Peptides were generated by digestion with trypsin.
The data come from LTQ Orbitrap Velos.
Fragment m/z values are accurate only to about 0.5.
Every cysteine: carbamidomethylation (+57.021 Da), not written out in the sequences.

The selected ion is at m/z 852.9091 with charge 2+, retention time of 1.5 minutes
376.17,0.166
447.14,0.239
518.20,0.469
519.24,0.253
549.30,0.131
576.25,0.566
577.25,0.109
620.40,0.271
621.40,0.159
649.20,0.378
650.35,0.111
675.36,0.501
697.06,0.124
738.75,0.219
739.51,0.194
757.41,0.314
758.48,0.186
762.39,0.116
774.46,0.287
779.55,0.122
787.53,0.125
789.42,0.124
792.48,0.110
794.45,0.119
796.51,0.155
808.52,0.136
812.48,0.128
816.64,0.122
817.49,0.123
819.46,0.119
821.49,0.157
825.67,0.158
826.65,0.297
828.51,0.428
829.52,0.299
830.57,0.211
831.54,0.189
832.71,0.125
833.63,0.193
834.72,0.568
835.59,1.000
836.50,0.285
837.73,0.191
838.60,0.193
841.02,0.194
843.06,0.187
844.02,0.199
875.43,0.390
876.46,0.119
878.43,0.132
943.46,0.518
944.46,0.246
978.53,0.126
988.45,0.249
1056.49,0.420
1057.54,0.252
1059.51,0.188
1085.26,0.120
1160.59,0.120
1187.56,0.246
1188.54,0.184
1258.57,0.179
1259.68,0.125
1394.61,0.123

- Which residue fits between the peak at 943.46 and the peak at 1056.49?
  The gap equals 113.03 and corresponds to leucine or isoleucine (L/I), which has a residue mass of 113.08.

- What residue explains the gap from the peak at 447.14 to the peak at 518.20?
  Peak-to-peak difference 71.06; matches alanine (A), residue mass 71.04.

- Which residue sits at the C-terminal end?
  R = arginine.

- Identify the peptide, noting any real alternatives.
  [+26.0157]-SDFAAMLDAHANFLR (90%)

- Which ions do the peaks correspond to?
  943.46	y8
518.20	b5
828.51	y7
1056.49	y9
649.20	b6
757.41	y6
620.40	y5
1057.54	y9 M+1
1187.56	y10
944.46	y8 M+1
447.14	b4
844.02	precursor-H2O++
758.48	y6 M+1
1188.54	y10 M+1
1258.57	y11
376.17	b3
796.51	y14++
549.30	y4
1259.68	y11 M+1
762.39	b7
650.35	b6 M+1

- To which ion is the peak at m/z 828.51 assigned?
  That's y7 at m/z 828.51, in other words the last 7 residues (AHANFLR), charge 1+.

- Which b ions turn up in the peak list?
  b3, b4, b5, b6 and b7.

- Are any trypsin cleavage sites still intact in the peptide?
  No site was missed.